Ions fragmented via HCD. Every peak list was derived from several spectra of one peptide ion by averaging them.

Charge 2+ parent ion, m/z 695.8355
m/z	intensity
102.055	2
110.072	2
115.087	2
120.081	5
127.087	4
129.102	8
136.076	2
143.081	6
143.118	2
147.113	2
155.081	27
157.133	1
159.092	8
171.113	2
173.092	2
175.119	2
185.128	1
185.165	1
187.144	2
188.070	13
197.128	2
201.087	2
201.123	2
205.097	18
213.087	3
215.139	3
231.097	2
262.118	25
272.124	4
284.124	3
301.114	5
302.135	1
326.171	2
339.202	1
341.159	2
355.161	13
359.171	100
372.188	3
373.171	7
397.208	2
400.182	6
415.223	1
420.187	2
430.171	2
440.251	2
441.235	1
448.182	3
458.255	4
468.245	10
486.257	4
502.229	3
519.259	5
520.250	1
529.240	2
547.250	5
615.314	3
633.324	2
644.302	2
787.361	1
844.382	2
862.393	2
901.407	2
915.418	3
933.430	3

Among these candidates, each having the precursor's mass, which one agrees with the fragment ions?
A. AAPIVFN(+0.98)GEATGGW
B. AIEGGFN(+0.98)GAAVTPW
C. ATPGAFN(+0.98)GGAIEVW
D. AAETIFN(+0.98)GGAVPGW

Final answer: D, AAETIFN(+0.98)GGAVPGW. How many b and y ions does each candidate match? 4 for A, 2 for B, 2 for C and 10 for D.

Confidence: firm
Assigned peaks: 205.10 is y1+, 262.12 is y2+, 359.17 is y3+, 143.08 is b2+, 272.12 is b3+, 373.17 is b4+, 486.26 is b5+, 633.32 is b6+, 862.39 is b9+, 933.43 is b10+, 341.16 is y3-H2O+, 355.16 is b4-H2O+, 468.25 is b5-H2O+, 615.31 is b6-H2O+, 787.36 is b8-H2O+, 844.38 is b9-H2O+, 915.42 is b10-H2O+, 115.09 is a2+, 458.26 is a5+, 127.09 is internal PG-CO, 143.12 is internal AV-CO, 155.08 is internal PG, 171.11 is internal AV, 173.09 is internal AE-CO, 187.14 is internal TI-CO, 197.13 is internal VP, 201.09 is internal AE, 213.09 is internal ET-H2O, 215.14 is internal TI, 231.10 is internal ET, 284.12 is internal AET-H2O, 301.11 is internal N(+0.98)GGA, 302.14 is internal AET, 415.22 is internal AETI, 102.06 is imm. E, 120.08 is imm. F, 159.09 is imm. W